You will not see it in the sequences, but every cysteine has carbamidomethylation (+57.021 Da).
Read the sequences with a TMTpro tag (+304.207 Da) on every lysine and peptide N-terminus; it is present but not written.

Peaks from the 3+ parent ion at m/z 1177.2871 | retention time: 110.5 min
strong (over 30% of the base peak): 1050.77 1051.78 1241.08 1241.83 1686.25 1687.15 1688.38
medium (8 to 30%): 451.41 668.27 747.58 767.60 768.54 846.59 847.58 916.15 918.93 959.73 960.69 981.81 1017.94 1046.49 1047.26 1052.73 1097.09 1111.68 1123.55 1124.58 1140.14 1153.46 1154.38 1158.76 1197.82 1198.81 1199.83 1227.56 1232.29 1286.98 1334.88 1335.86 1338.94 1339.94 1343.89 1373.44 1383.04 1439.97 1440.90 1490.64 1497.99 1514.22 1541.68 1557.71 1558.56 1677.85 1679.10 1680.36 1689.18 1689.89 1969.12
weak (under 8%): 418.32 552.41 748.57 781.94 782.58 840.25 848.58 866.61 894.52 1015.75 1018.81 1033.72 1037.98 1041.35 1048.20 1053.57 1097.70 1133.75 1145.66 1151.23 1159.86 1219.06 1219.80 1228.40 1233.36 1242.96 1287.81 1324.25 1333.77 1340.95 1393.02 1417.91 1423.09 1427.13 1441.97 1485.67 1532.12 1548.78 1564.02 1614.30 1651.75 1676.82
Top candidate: LSGGQVLSEYTGPTSADLDHFPSVSQTK [99%]
Monoisotopic mass: 3528.8233 Da
Precursor error: +4.6 ppm
Intensity explained: 42%
Backbone bonds with an ion: 17 of 27
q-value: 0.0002
Source protein: E3 ubiquitin-protein ligase RNF169 (RNF169, Q8NCN4)
Location: 484-511
Observed mass: 3528.839 Da
Order taken from the database: S2-Q5, S8-Y10, P13-T14, S15-A16, D17-L18, P22-S23, S25-Q26
Peak identities: 451.41: y1 | 552.41: y2 | 767.60: y4 | 866.61: y5 | 1050.77: y7 | 1197.82: y8 | 1334.88: y9 | 668.27: y9++ | 1677.85: y12 | 918.93: y14++ | 1017.94: y16++ | 1046.49: y17++ | 418.32: b1 | 747.58: b5 | 846.59: b6 | 959.73: b7 | 1338.94: b10 | 1439.97: b11 | 1041.35: b18++ | 1241.08: b21++ | 1033.72: y7-NH3 | 1333.77: y22-H2O++ | 1373.44: b24-H2O++ | 748.57: b5 iso1 | 768.54: y4 iso1 | 847.58: b6 iso1 | 1051.78: y7 iso1 | 1198.81: y8 iso1 | 1335.86: y9 iso1 | 1339.94: b10 iso1

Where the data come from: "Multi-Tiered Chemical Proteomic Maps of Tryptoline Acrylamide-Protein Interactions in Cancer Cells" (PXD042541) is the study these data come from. Sample organism: Homo sapiens. The study maps protein targets of stereochemically defined, alkyne-tagged tryptoline acrylamide electrophiles (stereoprobes) in human cancer cells. It combines protein-directed and cysteine-directed activity-based protein profiling of compound-treated cells. Each run appears to combine several compound treatments in one multiplexed sample. Experimental condition: strain: Ramos; material: cells. Proteolysis was carried out with trypsin. For these spectra the fragmentation method was CID. Fragment tolerance: 0.5 m/z.